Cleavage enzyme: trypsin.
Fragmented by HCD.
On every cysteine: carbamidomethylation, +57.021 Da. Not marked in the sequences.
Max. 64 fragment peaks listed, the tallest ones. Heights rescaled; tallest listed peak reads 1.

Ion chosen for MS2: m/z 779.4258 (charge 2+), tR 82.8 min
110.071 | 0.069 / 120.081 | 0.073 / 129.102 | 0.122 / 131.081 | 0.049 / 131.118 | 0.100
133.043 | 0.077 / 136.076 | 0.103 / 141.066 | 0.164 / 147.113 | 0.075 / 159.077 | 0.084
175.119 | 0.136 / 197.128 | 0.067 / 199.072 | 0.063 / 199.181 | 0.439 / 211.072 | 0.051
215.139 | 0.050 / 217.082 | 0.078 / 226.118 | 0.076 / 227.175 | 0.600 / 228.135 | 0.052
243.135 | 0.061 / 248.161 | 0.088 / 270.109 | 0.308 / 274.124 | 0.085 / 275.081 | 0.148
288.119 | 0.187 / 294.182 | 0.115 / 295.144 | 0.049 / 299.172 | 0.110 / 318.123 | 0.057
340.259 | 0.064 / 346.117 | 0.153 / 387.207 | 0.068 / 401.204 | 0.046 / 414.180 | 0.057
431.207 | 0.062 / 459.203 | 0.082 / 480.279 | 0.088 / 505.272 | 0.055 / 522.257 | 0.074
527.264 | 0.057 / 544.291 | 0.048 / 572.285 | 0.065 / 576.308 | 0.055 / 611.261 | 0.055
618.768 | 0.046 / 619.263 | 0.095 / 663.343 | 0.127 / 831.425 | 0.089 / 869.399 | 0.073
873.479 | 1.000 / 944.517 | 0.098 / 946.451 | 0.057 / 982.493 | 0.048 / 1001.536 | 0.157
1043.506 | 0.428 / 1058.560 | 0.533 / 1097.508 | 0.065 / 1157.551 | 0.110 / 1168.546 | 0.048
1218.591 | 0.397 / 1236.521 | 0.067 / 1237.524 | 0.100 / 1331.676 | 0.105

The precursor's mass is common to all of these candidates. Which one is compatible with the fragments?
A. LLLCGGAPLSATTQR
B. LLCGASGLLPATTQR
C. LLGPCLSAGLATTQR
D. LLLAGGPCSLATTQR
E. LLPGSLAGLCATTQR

A
Totals of matched b and y ions: 12 for A, 6 for B, 5 for C, 7 for D and 5 for E.

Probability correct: 0.99
Assignments: 873.48: y8 | 227.18: b2 | 1058.56: y11 | 199.18: a2 | 1218.59: y12 | 1001.54: y10 | 346.12: int. CGGA | 275.08: int. CGG | 175.12: y1 | 663.34: y6 | 1331.68: y13 | 944.52: y9 | 274.12: int. LC | 133.04: imm C(cam) | 226.12: int. GAP | 387.21: int. LLC | 340.26: b3 | 505.27: y4 | 576.31: y5
Likely co-fragmented peptide: ASELNPDSTYSVFK, charge 2, m/z 779.38; its peaks: 147.11: y1 | 159.08: b2 | 288.12: b3 | 294.18: y2 | 401.20: b4 | 480.28: y4 | 831.43: y7 | 946.45: y8 | 1043.51: y9 | 1157.55: y10